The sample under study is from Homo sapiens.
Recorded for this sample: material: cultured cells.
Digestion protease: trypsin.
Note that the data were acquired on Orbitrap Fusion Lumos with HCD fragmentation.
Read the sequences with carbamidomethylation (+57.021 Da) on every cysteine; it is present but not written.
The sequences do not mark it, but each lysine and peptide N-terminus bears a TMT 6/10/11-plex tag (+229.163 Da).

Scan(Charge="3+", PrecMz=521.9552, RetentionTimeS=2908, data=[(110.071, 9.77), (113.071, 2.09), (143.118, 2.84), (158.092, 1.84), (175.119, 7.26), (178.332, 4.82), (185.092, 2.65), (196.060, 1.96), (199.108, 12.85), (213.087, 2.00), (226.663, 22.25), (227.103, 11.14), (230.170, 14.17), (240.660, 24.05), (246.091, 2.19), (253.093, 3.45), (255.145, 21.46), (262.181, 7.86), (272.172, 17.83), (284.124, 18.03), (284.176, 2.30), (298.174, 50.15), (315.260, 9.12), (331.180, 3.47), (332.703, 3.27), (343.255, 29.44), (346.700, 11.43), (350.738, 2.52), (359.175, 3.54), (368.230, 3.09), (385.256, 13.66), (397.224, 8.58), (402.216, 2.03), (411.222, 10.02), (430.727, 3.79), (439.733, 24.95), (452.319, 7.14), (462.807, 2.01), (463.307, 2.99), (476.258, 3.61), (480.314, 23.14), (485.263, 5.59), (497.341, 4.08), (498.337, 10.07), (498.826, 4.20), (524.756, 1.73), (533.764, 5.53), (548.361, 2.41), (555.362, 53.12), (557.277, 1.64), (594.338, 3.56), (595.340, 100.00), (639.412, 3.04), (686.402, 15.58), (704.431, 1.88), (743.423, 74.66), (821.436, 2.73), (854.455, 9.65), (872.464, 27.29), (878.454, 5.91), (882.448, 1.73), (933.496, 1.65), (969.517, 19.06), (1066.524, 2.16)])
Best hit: LHDPEGMGIIPR
Confidence: confident
PTMs: only the fixed ones
Mass error: -0.3 ppm
Explained intensity: 88%
Bond coverage: 11 of 11
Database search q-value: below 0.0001
Protein's organism: Homo sapiens
Neutral mass: 1562.844 Da
Residues the ladder does not order: none
Fragment assignments: immonium H = 110.071, y1-17 = 158.092, y1 = 175.119, internal-DP-28 = 185.092, internal-PE-28 = 199.108, internal-DP = 213.087, internal-PE = 227.103, whole tag = 230.170, b2^2 = 240.660, internal-GMG = 246.091, internal-HD = 253.093, y2-17 = 255.145, y2 = 272.172, internal-PEG = 284.124, b3^2 = 298.174, a1 = 315.260, b1 = 343.255, b4^2 = 346.700, internal-GMGI = 359.175, y3-17 = 368.230, y3 = 385.256, b5-18^2 = 402.216, b5^2 = 411.222, b6-18^2 = 430.727, b6^2 = 439.733, a2 = 452.319, y9-18^2 = 476.258, b2 = 480.314, y9^2 = 485.263, y4 = 498.337, b8-18^2 = 524.756, b8^2 = 533.764, y5 = 555.362, b3 = 595.340, y6 = 686.402, y7 = 743.423, b5 = 821.436, y8-18 = 854.455, y8 = 872.464, b6 = 878.454, y9 = 969.517, b8 = 1066.524